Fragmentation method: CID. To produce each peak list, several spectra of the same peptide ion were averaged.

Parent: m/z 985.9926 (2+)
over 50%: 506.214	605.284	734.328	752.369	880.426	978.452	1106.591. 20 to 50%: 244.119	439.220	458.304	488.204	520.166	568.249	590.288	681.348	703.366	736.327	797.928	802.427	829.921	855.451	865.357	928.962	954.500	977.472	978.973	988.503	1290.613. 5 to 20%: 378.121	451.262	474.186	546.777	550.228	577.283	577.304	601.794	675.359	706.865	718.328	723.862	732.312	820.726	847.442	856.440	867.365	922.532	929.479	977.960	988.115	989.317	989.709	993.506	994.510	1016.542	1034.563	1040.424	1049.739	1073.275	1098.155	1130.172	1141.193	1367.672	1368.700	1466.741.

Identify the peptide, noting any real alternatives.
DFDKVEMILQALEYEK (secure)

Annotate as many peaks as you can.
- b3, 378.121
- y3, 439.220
- b4-H2O, 488.204
- b4, 506.214
- y4-H2O, 550.228
- y4, 568.249
- a5, 577.283
- b10-NH3++, 601.794
- b5, 605.284
- y5, 681.348
- b6, 734.328
- y6, 752.369
- b7, 865.357
- y7, 880.426
- prec-NH3++, 977.472
- prec-NH3++ M+1, 977.960
- b8, 978.452
- y8, 993.506
- y8 M+1, 994.510
- y9, 1106.591
- b11, 1290.613

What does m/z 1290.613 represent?
The ion observed at m/z 1290.613 is b11. It represents the first 11 residues (DFDKVEMILQA), charge 1+.

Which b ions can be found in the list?
b3, b4, b5, b6, b7, b8 and b11.